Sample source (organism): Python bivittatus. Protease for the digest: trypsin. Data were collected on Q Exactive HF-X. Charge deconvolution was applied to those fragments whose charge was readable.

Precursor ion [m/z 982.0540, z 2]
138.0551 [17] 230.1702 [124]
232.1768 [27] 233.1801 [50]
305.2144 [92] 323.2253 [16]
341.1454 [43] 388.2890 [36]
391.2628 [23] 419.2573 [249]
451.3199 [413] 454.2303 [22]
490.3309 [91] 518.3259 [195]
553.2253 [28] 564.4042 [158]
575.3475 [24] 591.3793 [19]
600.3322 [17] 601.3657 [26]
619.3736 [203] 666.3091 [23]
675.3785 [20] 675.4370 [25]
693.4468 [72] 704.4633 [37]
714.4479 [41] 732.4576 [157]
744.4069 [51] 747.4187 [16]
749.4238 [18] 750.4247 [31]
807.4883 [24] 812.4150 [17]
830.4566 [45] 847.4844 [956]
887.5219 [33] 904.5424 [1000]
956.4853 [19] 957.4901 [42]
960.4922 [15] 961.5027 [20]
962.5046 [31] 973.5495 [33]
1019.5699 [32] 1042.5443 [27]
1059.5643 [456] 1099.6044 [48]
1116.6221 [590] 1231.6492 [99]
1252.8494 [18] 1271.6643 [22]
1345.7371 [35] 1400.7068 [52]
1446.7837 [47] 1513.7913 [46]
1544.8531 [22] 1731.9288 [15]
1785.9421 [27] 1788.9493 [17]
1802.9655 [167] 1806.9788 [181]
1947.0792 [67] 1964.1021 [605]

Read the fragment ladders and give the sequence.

Taking the precursor at m/z 982.0540 with its charge of 2+, we get a neutral mass of 1962.093 Da.

y series, C-terminal end first, starting from the mass of water plus a proton (19.018):
y1 451.3199: +432.3021 = K(+304.21)
y2 564.4042: +113.0843 = L/I
y3 693.4468: +129.0426 = E
y4 807.4883: +114.0415 = N
y5 904.5424: +97.0541 = P
y6 1019.5699: +115.0275 = D
y7 1116.6221: +97.0522 = P
y8 1231.6492: +115.0271 = D
y 1544.8531: +313.2039 = unidentified residues
Final y -> MH+: 418.25 = N with the terminal +304.21

From a start of one proton (1.007), the b ions read from the N-terminal end:
b1 419.2573: +418.2500 = N with the terminal +304.21
b2 518.3259: +99.0686 = V
b3 619.3736: +101.0477 = T
b4 732.4576: +113.0840 = L/I
b5 847.4844: +115.0268 = D
b7 1059.5643: +212.0799 = possibly D + P (order not shown)

Peptide: [+304.2071]-NVTLDPDPNEIK[+304.2071] | calculated mass: 1962.092 Da. Telling L from I takes more than these masses.

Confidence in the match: 0.99
Matched peaks: [(904.5424, "y5+"), (847.4844, "b5+"), (1116.6221, "y7+"), (1059.5643, "b7+"), (451.3199, "y1+"), (419.2573, "b1+"), (619.3736, "b3+"), (518.3259, "b2+"), (564.4042, "y2+"), (732.4576, "b4+"), (1231.6492, "y8+"), (305.2144, "tag ion"), (490.3309, "a2+"), (693.4468, "y3+"), (1099.6044, "y7-NH3+"), (830.4566, "b5-NH3+"), (341.1454, "internal PNE"), (714.4479, "b4-H2O+"), (704.4633, "a4+"), (887.5219, "y5-NH3+"), (1019.5699, "y6+"), (553.2253, "internal PDPNE"), (1042.5443, "b7-NH3+"), (601.3657, "b3-H2O+"), (675.4370, "y3-H2O+"), (807.4883, "y4+"), (666.3091, "internal PDPNEI"), (391.2628, "a1+"), (454.2303, "internal PNEI"), (1544.8531, "y11+"), (591.3793, "a3+")]